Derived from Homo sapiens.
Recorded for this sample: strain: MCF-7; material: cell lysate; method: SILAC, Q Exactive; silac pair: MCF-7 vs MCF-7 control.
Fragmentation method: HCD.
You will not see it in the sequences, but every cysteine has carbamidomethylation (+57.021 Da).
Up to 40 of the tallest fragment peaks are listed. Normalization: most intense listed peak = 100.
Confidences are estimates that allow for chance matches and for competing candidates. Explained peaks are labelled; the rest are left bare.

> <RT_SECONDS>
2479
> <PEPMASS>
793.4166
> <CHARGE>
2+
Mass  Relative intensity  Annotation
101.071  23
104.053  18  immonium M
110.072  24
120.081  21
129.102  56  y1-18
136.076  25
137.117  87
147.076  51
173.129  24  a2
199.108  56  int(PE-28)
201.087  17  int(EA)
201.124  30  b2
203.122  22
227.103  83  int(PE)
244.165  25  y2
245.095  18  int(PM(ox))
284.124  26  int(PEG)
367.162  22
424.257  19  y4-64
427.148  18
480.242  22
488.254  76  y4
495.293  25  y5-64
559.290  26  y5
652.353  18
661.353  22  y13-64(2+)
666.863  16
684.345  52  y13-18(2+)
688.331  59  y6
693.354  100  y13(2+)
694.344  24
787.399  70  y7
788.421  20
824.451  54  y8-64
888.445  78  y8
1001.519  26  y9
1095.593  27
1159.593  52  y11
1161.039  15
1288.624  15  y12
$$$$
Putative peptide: LSPEGTLTVEAPM(ox)PK, probable
Modifications: oxidation on M13 | Theoretical neutral mass: 1584.8069 Da | Share of listed intensity explained: 70% | Protein match: Heat shock protein beta-1 (HSPB1, P04792) | Protein positions: 157-171 | Taxon: Homo sapiens